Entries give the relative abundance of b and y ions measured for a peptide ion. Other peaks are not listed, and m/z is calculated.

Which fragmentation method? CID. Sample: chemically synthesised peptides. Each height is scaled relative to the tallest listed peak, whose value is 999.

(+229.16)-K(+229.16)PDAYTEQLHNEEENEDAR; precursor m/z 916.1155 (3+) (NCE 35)
361.183;24 = y3
400.258;156 = b3 2+
431.680;12 = y7 2+
435.776;24 = b4 2+
490.226;24 = y4
517.308;48 = b5 2+
553.223;24 = y9 2+
567.832;36 = b6 2+
587.428;180 = b1
604.269;84 = y5
621.753;156 = y10 2+
632.353;169 = b7 2+
678.295;48 = y11 2+
684.481;36 = b2
696.382;470 = b8 2+
733.311;144 = y6
742.324;48 = y12 2+
752.924;361 = b9 2+
799.508;241 = b3
806.845;36 = y13 2+
821.454;253 = b10 2+
862.354;193 = y7
870.545;132 = b4
878.475;156 = b11 2+
942.996;96 = b12 2+
974.419;96 = y16 2+
991.396;120 = y8
1007.518;96 = b13 2+
1031.933;24 = y17 2+
1033.608;36 = b5
1072.039;132 = b14 2+
1080.459;96 = y18 2+
1105.439;361 = y9
1129.061;24 = b15 2+
1134.656;12 = b6
1193.582;84 = b16 2+
1242.498;409 = y10
1251.095;999 = b17 2+
1263.698;96 = b7
1286.614;84 = b18 2+
1355.582;72 = y11
1391.757;60 = b8
1483.641;12 = y12
1504.841;132 = b9
1947.832;36 = y16

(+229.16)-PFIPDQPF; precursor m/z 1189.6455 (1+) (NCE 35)
474.291;280 = b2
587.375;759 = b3
603.277;30 = y5
716.361;20 = y6
799.455;999 = b5
927.514;529 = b6
1024.567;30 = b7

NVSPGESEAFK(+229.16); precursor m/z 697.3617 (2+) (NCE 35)
214.119;30 = b2
301.151;20 = b3
376.276;70 = y1
523.344;80 = y2
547.290;999 = y8 2+
584.267;70 = b6
590.806;769 = y9 2+
594.381;70 = y3
640.340;60 = y10 2+
671.299;20 = b7
723.424;30 = y4
800.342;20 = b8
810.456;90 = y5
871.379;20 = b9
939.498;10 = y6
996.520;10 = y7
1018.448;30 = b10
1093.573;200 = y8
1180.605;60 = y9

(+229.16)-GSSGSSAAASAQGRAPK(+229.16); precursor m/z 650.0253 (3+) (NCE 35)
287.192;83 = b1
374.224;111 = b2
376.276;305 = y1
379.248;111 = y5 2+
461.256;111 = b3
473.328;999 = y2
518.277;83 = b4
522.312;111 = y8 2+
544.366;500 = y3
557.830;83 = y9 2+
593.349;111 = y10 2+
605.309;111 = b5
628.867;166 = y11 2+
672.383;166 = y12 2+
692.341;166 = b6
715.899;83 = y13 2+
738.374;166 = b15 2+
744.410;222 = y14 2+
757.488;111 = y5
763.378;305 = b7
786.900;83 = b16 2+
787.926;222 = y15 2+
834.415;305 = b8
885.547;83 = y6
905.453;278 = b9
956.584;83 = y7
992.485;139 = b10
1043.616;111 = y8
1063.522;111 = b11
1114.653;55 = y9
1185.690;55 = y10
1191.580;55 = b12

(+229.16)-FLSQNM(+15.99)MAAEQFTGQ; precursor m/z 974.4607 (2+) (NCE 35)
305.146;75 = y3
377.239;125 = b1
452.214;275 = y4
490.323;300 = b2
577.355;175 = b3
580.273;425 = y5
705.413;400 = b4
709.315;425 = y6
780.352;300 = y7
819.456;325 = b5
851.389;350 = y8
1097.532;625 = b7
1129.465;100 = y10
1168.569;600 = b8
1239.606;999 = b9
1243.508;150 = y11
1368.649;949 = b10
1371.567;75 = y12
1458.599;225 = y13
1496.708;575 = b11
1571.683;100 = y14
1643.776;400 = b12
1744.824;25 = b13
1801.845;50 = b14